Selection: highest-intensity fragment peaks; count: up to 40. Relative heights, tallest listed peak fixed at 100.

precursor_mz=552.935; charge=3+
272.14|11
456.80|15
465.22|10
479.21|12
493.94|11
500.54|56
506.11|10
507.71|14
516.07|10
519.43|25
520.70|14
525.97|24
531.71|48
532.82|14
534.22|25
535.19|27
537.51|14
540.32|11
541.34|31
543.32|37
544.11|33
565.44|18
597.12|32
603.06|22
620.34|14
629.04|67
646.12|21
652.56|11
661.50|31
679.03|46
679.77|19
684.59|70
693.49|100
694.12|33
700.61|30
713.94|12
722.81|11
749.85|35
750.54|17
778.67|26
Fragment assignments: 700.61 -> y6, 629.04 -> y11^2, 693.49 -> y12^2, 749.85 -> y13^2, 500.54 -> y13^3, 778.67 -> y14^2, 519.43 -> y14^3, 272.14 -> b3, 479.21 -> b9^2, 540.32 -> y4-H2O
Candidate peptides:
* TGLEM[Oxidation]SNHAAAHFVR (prob. 90%)
Modifications: oxidation on M5
Formula: C70H109N23O22S
Theoretical neutral mass: 1655.7838 Da
Backbone bonds with an ion: 5 of 14
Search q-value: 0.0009
Observed mass: 1655.783 Da
Order not shown by the fragments: M5-A9, A10-R15

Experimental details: Sample details: organism: Thraustochytrium sp; strain: ATCC 26185; material: cells; treatment: NaCl 0 g/L. Digestion enzyme: trypsin. Fragmentation by CID. Fragment masses are of low resolution, good to about 0.5 m/z.